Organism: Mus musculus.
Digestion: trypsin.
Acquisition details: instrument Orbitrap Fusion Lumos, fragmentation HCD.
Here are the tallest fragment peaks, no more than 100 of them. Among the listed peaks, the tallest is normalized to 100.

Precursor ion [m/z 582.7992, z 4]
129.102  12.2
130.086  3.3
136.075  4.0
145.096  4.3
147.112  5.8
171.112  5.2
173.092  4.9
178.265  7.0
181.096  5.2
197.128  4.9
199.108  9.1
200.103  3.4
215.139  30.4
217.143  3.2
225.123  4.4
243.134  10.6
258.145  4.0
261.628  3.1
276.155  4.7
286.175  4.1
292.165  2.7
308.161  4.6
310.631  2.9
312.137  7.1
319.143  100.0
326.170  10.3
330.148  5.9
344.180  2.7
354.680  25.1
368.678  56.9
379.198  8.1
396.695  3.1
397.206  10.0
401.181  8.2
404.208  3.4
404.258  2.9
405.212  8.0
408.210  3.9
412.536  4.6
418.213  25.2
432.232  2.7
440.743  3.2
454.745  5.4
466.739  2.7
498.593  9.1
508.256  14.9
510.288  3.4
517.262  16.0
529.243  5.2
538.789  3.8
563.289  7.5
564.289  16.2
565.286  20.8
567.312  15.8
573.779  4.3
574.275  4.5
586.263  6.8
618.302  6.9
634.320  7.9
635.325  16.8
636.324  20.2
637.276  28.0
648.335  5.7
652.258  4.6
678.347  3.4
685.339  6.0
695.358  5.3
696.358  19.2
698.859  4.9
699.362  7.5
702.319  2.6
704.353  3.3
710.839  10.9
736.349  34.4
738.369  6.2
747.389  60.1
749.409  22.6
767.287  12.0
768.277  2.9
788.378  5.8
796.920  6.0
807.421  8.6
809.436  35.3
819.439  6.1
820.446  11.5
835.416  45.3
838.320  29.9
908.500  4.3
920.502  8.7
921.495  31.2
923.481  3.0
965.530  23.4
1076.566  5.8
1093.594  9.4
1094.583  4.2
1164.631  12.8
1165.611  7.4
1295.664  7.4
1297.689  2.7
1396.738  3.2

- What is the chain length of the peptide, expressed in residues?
  The peptide has 20 residues.

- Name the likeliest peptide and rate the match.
  NRHNDVVPTMAQGVIEYKEK
How sure: very high
Could also be: none found

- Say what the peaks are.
  147.112: y1; 276.155: y2; 567.312: y4; 696.358: y5; 809.436: y6; 908.500: y7; 965.530: y8; 1093.594: y9; 1164.631: y10; 1295.664: y11; 648.335: y11++; 698.859: y12++; 747.389: y13++; 498.593: y13+++; 796.920: y14++; 408.210: b3; 261.628: b4++; 637.276: b5; 319.143: b5++; 736.349: b6; 368.678: b6++; 835.416: b7; 418.213: b7++; 466.739: b8++; 517.262: b9++; 618.302: b11++; 412.536: b11+++; 710.839: b13++; 129.102: y1-H2O; 130.086: y1-NH3; 258.145: y2-H2O; 678.347: y5-H2O; 1076.566: y9-NH3; 538.789: y9-NH3++; 310.631: b5-NH3++; 508.256: b9-H2O++; 573.779: b10-H2O++; 574.275: b10-NH3++; 702.319: b13-NH3++; 807.421: a7; 171.112: internal PT-CO; 181.096: internal PT-H2O; 197.128: internal VP; 199.108: internal PT; 200.103: internal AQ; 292.165: internal YK; 312.137: internal PTM-H2O; 330.148: internal PTM; 529.243: internal PTMAQ; 586.263: internal PTMAQG; 136.075: imm(Y); 699.362: y12++ 13C
Another precursor seems to contribute: EITALAPSTMK (2+), giving 243.134: b2; 344.180: b3; 379.198: y3; 563.289: y5; 634.320: y6